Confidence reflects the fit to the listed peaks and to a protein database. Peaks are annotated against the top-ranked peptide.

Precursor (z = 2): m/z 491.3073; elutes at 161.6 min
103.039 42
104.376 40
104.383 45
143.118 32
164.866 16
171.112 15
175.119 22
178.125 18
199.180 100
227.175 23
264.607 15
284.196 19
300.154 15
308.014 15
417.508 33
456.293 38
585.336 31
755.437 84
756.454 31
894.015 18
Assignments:
LG-CO internal 143.118
LG internal 171.112
y1 175.119
a2 199.180
b2 227.175
b3 284.196
GIE internal 300.154
y4 456.293
y5 585.336
y7 755.437
Proposed sequence: LLGIEAPLR
Probability correct: 99%
Modifications: none; Mass error: -1.9 ppm; Cleavages seen: 5 of 8; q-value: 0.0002; From protein: NADH-quinone oxidoreductase subunit D (nuoD, Q7WCU2); Location: 85-93; Protein's organism: Bordetella bronchiseptica; Measured neutral mass: 980.600 Da

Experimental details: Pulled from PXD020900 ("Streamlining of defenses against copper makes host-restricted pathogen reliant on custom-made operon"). Species of origin: Bordetella bronchiseptica. Protease: trypsin. Data acquired on Q Exactive.